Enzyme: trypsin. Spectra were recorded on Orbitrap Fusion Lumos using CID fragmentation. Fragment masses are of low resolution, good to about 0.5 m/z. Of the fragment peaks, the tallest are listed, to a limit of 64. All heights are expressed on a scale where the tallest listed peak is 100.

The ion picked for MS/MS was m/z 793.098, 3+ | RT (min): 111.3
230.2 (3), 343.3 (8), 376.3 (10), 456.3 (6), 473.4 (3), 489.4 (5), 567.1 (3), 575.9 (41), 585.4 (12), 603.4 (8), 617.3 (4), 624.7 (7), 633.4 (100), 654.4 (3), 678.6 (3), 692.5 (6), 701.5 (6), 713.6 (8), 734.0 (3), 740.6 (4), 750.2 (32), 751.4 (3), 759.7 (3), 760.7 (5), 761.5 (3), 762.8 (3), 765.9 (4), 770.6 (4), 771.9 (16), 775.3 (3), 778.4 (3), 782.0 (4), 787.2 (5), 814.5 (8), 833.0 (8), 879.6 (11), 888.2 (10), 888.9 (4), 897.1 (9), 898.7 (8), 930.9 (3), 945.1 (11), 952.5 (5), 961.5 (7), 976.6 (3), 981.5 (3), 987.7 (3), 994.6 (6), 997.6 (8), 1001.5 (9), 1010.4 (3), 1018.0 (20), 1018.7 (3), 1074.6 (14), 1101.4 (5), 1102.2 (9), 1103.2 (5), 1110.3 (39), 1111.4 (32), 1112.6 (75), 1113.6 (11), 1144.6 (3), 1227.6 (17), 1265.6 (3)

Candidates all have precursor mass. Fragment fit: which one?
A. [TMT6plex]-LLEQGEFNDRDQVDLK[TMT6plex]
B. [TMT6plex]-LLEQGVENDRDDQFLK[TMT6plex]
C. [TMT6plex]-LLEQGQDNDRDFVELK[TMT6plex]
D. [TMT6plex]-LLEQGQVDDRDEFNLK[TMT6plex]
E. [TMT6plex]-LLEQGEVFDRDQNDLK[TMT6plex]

Select D ([TMT6plex]-LLEQGQVDDRDEFNLK[TMT6plex]). The b and y ion matches total 15 for A, 22 for B, 15 for C, 28 for D and 14 for E.

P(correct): 99%
Peak labels:
343.3  b(1)
376.3  y(1)
456.3  b(2)
489.4  y(2)
575.9  y(7)(2+)
585.4  b(3)
603.4  y(3)
633.4  y(8)(2+)
692.5  b(10)(2+)
713.6  b(4)
740.6  y(10)(2+)
750.2  b(11)(2+)
814.5  b(12)(2+)
833.0  y(12)(2+)
879.6  y(5)
888.2  b(13)(2+) or y(13)-18(2+)
897.1  y(13)(2+)
945.1  b(14)(2+)
952.5  y(14)-18(2+)
961.5  y(14)(2+)
976.6  y(6)-18
994.6  y(6)
997.6  b(7)
1001.5  b(15)(2+)
1018.0  y(15)(2+)
1112.6  b(8)
1113.6  b(8) isotope
1227.6  b(9)
1265.6  y(8)